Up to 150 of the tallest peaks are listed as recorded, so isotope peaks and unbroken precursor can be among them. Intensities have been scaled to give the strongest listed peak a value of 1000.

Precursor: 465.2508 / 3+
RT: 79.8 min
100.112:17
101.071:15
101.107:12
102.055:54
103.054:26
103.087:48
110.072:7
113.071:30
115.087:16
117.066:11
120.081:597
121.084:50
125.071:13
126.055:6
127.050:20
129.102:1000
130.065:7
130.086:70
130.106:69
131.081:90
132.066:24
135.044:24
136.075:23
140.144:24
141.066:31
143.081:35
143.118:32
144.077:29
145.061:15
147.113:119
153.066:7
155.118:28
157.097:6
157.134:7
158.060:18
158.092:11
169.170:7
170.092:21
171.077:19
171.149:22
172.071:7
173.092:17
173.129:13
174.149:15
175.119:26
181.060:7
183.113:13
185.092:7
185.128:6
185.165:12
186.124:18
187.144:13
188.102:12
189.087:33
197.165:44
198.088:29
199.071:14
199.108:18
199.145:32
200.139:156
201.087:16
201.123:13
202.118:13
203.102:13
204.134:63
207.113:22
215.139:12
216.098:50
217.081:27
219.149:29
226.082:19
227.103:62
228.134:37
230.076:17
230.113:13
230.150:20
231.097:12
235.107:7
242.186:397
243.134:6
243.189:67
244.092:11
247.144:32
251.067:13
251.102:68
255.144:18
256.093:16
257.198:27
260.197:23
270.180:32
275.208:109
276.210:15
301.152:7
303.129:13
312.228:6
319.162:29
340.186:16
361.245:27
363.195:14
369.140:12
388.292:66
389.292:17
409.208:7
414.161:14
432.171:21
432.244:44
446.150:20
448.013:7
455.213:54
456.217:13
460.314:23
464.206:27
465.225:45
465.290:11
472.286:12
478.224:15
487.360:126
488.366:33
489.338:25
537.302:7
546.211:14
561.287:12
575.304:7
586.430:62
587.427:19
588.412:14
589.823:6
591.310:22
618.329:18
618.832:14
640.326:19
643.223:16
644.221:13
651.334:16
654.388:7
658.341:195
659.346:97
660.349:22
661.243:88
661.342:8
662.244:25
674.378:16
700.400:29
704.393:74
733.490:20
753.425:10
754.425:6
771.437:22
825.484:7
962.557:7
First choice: [Carbamidomethyl]-TGSENDFVVLKK [85%]
PTMs: carbamidomethylation on the N-terminus | Calculated mass: 1392.7249 Da | Precursor error: +4.1 ppm | Explained intensity: 48% | From protein: Keratin, type II cytoskeletal 1b (KRT77, Q7Z794) | Order taken from the database: none
Assignments:
101.107  Imm-K
102.055  Imm-E
120.081  Imm-F
121.084  Imm-F isotope
129.102  y1-H2O
130.086  y1-NH3
130.106  y1-H2O isotope
131.081  a1
147.113  y1
188.102  a2
198.088  b2-H2O
216.098  b2
257.198  y2-H2O
275.208  y2
276.210  y2 isotope
303.129  b3
312.228  VVL internal
388.292  y3
389.292  y3 isotope
414.161  b4-H2O
432.171  b4
446.150  SEND internal
487.360  y4
488.366  y4 isotope
537.302  y9-H2O++
546.211  b5
586.430  y5
589.823  y10++
618.329  y11++
618.832  y11++ isotope
661.243  b6
662.244  b6 isotope
733.490  y6
962.557  y8

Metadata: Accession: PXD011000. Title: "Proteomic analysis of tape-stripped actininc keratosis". Organism of origin: Homo sapiens. Tape-stripped stratum corneum; RapiGest extraction with sonication and heating, TCEP reduction, iodoacetamide alkylation, trypsin digestion, Oasis HLB desalting; label-free LC-MS/MS on Q Exactive. The sample: material: skin stratum corneum (tape strip); clinical group: normal skin. Enzyme used for proteolysis: trypsin. Peptides were fragmented with HCD and the spectra were recorded on Q Exactive.